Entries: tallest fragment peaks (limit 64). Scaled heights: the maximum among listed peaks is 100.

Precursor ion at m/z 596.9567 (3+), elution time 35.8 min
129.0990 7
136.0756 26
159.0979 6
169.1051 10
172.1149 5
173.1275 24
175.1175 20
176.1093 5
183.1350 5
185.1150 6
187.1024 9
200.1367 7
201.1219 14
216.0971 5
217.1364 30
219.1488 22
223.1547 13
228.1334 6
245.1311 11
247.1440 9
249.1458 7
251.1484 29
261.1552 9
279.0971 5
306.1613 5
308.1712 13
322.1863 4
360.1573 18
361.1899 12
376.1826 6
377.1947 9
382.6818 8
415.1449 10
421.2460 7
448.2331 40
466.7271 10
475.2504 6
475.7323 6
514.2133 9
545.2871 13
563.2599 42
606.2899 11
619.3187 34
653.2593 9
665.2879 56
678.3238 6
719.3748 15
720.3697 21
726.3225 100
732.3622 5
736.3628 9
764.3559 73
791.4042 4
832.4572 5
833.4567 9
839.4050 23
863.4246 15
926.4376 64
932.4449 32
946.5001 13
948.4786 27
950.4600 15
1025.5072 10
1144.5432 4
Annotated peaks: 175.1175 [y1+], 306.1613 [y2+], 377.1947 [y3+], 448.2331 [y4+], 563.2599 [y5+], 726.3225 [y6+], 839.4050 [y7+], 926.4376 [y8+], 1025.5072 [y9+], 251.1484 [b2+], 665.2879 [b6+], 764.3559 [b7+], 382.6818 [b7++], 863.4246 [b8+], 950.4600 [b9+], 475.7323 [b9++], 932.4449 [b9-H2O+], 466.7271 [b9-H2O++], 223.1547 [a2+], 736.3628 [a7+], 173.1275 [SI-CO internal], 201.1219 [SI internal], 279.0971 [YD internal], 415.1449 [PDSD internal], 514.2133 [PDSDV internal], 136.0756 [immonium Y]
First choice: HLPDSDVVSIYDAAMR
How sure: 0.99
Next best: none found
Matched intensity: 62%; Cleavages seen: 11 of 15; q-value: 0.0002; From protein: Aconitate hydratase A (acnA, P25516); Order taken from the database: H1-L2, P3-D6

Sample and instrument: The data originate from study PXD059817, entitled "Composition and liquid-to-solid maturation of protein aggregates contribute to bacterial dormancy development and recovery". This one is from Escherichia coli. Sample conditions: material: cells; extract: insoluble protein aggregates (detergent-washed pellet). The digestion used trypsin. The mass spectrometer used for acquisition was Q Exactive HF.